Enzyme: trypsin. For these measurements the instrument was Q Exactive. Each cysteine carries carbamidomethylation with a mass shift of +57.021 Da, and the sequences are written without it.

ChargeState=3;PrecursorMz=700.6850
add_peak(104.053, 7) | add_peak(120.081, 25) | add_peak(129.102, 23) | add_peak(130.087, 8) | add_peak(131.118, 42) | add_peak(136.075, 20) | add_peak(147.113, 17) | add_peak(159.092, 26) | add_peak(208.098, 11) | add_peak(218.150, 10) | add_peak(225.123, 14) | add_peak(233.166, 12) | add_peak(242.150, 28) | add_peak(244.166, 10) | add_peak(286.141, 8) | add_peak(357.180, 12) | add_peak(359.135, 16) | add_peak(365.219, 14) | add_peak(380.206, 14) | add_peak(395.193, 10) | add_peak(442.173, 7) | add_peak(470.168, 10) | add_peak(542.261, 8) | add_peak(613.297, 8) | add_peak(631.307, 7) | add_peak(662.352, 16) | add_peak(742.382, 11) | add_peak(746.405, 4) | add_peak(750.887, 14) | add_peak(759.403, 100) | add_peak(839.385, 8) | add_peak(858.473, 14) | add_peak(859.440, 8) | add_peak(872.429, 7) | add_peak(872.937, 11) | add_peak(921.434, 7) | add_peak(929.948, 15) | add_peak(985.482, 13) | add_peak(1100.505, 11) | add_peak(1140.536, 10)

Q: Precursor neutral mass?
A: Multiplying (m/z − 1.00728) by 3 gives a neutral mass of 2099.033 Da.

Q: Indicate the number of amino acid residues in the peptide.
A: The peptide is 19 residues long.

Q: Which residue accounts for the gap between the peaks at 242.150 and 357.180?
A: The two peaks differ by 115.030; this matches aspartate (D), residue mass 115.027.

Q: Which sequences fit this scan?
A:
  LQDGWLDNGDKVPPAEFAK (prob. 0.99)

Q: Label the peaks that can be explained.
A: 759.403 [y7] | 242.150 [b2] | 159.092 [immonium W] | 120.081 [immonium F] | 129.102 [y1-H2O] | 147.113 [y1] | 359.135 [internal-DGW] | 662.352 [y6] | 929.948 [y17++] | 380.206 [y7++] | 750.887 [y14++] | 225.123 [b2-NH3] | 858.473 [y8] | 365.219 [y3] | 357.180 [b3] | 742.382 [y7-NH3] | 395.193 [internal-PPAE] | 218.150 [y2] | 613.297 [internal-PPAEFA] | 130.087 [y1-NH3] | 542.261 [internal-PPAEF] | 921.434 [y17-NH3++]

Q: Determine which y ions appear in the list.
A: y1, y2, y3, y6, y7, y8, y14 and y17.

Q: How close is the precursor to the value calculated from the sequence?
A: The m/z should be 700.6847 in theory, so the error is +0.4 ppm.

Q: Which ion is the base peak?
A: It is y7 at m/z 759.403: the last 7 residues (PPAEFAK), charge 1+.

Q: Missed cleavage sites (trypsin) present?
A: Yes, 1: after K11.